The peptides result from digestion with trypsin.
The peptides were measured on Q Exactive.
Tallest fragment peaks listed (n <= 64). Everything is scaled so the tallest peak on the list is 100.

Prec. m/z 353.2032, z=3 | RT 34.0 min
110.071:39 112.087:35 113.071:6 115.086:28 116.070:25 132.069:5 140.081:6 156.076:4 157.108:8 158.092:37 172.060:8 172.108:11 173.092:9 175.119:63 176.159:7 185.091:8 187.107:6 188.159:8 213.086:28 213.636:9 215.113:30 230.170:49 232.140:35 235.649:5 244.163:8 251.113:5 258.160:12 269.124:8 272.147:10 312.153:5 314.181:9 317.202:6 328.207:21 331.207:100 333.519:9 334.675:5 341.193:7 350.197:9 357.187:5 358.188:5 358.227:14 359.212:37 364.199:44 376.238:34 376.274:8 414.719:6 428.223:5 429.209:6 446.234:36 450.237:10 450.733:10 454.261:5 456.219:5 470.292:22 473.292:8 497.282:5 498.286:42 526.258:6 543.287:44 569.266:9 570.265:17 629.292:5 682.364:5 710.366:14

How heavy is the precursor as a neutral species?
1056.588 Da = 3 × (m/z − 1.00728).

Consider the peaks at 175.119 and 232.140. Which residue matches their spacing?
Subtraction gives 57.021, which matches the residue mass of glycine (G) (57.021).

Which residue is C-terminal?
Arginine, written R.

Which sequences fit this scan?
[TMT6plex]-ERPDVGR
Posterior probability: 99%
Next best: none

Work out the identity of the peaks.
175.119 (y1 +R) | 232.140 (y2 +G) | 331.207 (y3 +V) | 446.234 (y4 +D) | 543.287 (y5 +P) | 272.147 (y5++) | 350.197 (y6++ +R) | 359.212 (b1 +[TMT6plex]-E) | 258.160 (b2++ +R) | 364.199 (b4++ +PD) | 157.108 (y1-H2O) | 158.092 (y1-NH3) | 215.113 (y2-NH3) | 314.181 (y3-NH3) | 428.223 (y4-H2O) | 429.209 (y4-NH3) | 526.258 (y5-NH3) | 682.364 (y6-NH3) | 341.193 (y6-H2O++) | 498.286 (b2-NH3) | 710.366 (b4-NH3) | 185.091 (internal PD-CO) | 213.086 (internal PD) | 312.153 (internal PDV) | 112.087 (imm R-NH3) | 230.170 (whole tag)